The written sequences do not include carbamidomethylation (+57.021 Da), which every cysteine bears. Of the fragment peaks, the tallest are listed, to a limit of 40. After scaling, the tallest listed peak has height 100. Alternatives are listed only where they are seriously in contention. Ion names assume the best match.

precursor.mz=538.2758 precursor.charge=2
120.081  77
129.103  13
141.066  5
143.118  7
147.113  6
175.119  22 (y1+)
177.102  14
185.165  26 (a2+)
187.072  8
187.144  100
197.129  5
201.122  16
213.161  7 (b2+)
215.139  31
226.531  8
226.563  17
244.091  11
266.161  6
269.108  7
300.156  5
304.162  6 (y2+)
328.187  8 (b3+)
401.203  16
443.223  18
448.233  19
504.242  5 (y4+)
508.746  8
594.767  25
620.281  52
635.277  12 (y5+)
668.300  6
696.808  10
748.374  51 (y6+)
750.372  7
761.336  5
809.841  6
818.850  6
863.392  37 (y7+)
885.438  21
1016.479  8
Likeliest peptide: VIDIMAEER (confidence 99%)
Modifications: none | Chemical formula: C45H78N12O16S | Monoisotopic mass: 1074.5379 Da | Precursor error: -0.8 ppm | Intensity explained: 24% | Bond coverage: 6 of 8 | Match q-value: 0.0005 | Order taken from the database: V1-I2, A6-E7

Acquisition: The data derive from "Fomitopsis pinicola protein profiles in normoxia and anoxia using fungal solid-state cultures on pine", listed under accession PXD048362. Species of origin: Fomitopsis pinicola. Peptides were produced with trypsin as the protease. For these measurements the instrument was Orbitrap Exploris 480.